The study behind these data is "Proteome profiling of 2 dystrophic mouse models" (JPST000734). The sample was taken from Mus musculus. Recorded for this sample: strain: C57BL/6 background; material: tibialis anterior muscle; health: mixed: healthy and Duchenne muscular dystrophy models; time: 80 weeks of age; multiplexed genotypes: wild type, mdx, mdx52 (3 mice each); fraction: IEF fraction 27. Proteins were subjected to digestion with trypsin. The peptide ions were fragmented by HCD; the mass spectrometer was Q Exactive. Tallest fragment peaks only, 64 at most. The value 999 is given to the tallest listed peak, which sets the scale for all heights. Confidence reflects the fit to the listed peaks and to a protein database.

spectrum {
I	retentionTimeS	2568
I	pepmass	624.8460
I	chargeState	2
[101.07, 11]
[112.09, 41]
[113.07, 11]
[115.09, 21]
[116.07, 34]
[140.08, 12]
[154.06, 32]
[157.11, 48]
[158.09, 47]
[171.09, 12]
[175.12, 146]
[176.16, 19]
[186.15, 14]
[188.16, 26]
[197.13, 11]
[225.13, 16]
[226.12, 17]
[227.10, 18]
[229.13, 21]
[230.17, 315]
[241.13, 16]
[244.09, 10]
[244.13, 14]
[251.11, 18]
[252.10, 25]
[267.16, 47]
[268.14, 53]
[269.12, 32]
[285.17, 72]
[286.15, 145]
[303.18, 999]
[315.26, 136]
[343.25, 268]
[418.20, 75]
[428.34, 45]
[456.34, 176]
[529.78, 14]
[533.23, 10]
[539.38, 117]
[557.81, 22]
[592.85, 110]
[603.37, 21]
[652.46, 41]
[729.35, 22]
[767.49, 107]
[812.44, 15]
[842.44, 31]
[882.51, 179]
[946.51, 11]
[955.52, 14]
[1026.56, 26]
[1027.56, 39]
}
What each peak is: y1 +R 175.12, y2 +Q 303.18, y3 +D 418.20, y4 +D 533.23, b1 +[TMT6plex]-L 343.25, b2 +L 456.34, b3 +M[Oxidation] 603.37, b6 +LDD 946.51, y1-H2O 157.11, y1-NH3 158.09, y2-H2O 285.17, y2-NH3 286.15, y6-CH4SO 729.35, y7-CH4SO 842.44, b3-CH4SO 539.38, b4-CH4SO 652.46, b5-CH4SO 767.49, b6-CH4SO 882.51, a1 315.26, a2 428.34, precursor-CH4SO²⁺ 592.85, internal-DQ 244.09, imm Q 101.07, imm R-NH3 112.09, cleaved tag 230.17
Proposed sequence: [TMT6plex]-LLM[Oxidation]LDDQR
Match probability: 99%
Modified residues: a TMT 6/10/11-plex tag on the N-terminus and oxidation on M3
Elemental formula: C50[13C]4H94N13[15N]O17S
Mass error: +2.2 ppm
Intensity explained: 84%
Backbone bonds with an ion: 7 of 7
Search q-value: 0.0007
Protein match: Lysosomal acid glucosylceramidase (Gba1, P17439)
Residues: 296-303
Observed mass: 1247.677 Da
Order taken from the database: none